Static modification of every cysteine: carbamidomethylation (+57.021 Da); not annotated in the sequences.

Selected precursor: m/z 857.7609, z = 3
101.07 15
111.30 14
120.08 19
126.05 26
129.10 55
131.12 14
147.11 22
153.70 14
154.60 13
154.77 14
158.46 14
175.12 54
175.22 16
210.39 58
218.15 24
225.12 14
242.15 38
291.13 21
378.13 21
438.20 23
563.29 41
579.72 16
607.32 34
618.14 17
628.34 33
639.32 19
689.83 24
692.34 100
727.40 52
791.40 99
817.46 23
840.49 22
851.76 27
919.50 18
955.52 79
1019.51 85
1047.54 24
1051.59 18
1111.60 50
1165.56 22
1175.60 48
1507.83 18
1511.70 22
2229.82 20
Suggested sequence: LQVEHPITEM[+15.9949]TTGVDLVEQM[+15.9949]IR, strong
Modified residues: oxidation on M10 and oxidation on M20; Elemental formula: C109H183N29O38S2; Calculated mass: 2570.2720 Da; Precursor error: -4.3 ppm; Matched intensity: 66%; Cleavages seen: 10 of 21; Measured neutral mass: 2570.261 Da; Order not shown by the fragments: L1-Q2, V3-H5, P6-I7, T8-E9, M10-T12, G13-V14, D15-L16, Q19-I21
Peak identities: 101.07 Imm-Q | 175.12 y1 | 225.12 b2-NH3 | 242.15 b2 | 378.13 internal-TEM[+15.9949] | 563.29 y4 | 607.32 b5 | 628.34 y5-CH4SO | 639.32 b11-H2O²⁺ | 689.83 b12-H2O²⁺ | 692.34 y5 | 727.40 y6-CH4SO | 791.40 y6 | 817.46 b7 | 840.49 y7-CH4SO | 851.76 precursor-H2O³⁺ | 955.52 y8-CH4SO | 1019.51 y8 | 1047.54 b9 | 1111.60 y10-CH4SO | 1165.56 y20²⁺ | 1175.60 y10

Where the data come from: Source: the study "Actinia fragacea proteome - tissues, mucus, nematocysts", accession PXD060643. This sample is of Actinia fragacea origin. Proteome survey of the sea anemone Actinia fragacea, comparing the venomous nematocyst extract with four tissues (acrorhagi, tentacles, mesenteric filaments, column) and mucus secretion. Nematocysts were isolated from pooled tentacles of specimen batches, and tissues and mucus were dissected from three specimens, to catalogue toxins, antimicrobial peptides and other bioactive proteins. Conditions of this sample: extract: SDT buffer protein extract, trypsin digest. Proteins were subjected to digestion with trypsin. Instrument = Q Exactive HF.